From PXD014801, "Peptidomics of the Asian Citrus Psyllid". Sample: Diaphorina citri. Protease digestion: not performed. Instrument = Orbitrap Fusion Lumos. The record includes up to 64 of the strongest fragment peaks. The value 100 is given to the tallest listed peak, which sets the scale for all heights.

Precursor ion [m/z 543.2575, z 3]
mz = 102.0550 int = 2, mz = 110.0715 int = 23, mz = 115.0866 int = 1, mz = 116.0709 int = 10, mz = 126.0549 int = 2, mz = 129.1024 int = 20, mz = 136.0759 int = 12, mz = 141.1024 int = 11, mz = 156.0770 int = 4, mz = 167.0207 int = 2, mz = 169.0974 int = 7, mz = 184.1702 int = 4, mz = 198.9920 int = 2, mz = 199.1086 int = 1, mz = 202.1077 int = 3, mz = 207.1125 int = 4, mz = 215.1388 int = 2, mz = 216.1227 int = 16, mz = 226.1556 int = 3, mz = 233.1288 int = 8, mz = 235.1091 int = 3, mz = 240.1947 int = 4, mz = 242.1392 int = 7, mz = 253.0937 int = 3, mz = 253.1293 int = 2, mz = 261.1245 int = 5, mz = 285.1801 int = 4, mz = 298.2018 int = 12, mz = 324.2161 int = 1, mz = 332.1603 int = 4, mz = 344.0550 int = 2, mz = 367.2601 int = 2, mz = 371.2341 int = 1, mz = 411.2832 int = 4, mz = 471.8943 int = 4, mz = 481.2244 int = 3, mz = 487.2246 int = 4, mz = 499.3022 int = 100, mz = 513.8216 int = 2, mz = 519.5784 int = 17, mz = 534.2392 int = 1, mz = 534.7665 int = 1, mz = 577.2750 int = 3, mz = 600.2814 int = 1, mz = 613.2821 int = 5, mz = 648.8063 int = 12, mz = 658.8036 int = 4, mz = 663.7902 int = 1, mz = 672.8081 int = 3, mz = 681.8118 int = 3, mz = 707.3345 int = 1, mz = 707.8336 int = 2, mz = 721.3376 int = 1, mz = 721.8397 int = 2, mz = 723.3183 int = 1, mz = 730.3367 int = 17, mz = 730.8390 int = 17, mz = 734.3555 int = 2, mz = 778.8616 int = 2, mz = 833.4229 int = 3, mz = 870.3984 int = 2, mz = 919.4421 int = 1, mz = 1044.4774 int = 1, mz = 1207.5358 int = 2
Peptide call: APYAYGGPKYYGSHP
Estimated probability: 99%
Other candidates: none in contention
Monoisotopic mass: 1626.7467 Da; Mass error: +2.4 ppm; Explained intensity: 36%; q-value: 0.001; Protein: Cuticle protein 12.5-like (LOC103520723, A0A3Q0JK44); Organism: Diaphorina citri; Precursor neutral mass: 1626.751 Da
Annotated peaks:
110.0715	Imm-H
116.0709	y1
136.0759	Imm-Y
141.1024	a2
169.0974	b2
253.1293	y2
332.1603	b3
487.2246	y13+++
519.5784	y14+++
534.7665	b10++
613.2821	y11++
648.8063	y12++
721.3376	y13-H2O++
723.3183	y6
730.3367	y13++
730.8390	y13++ isotope
778.8616	y14++
1044.4774	y10-H2O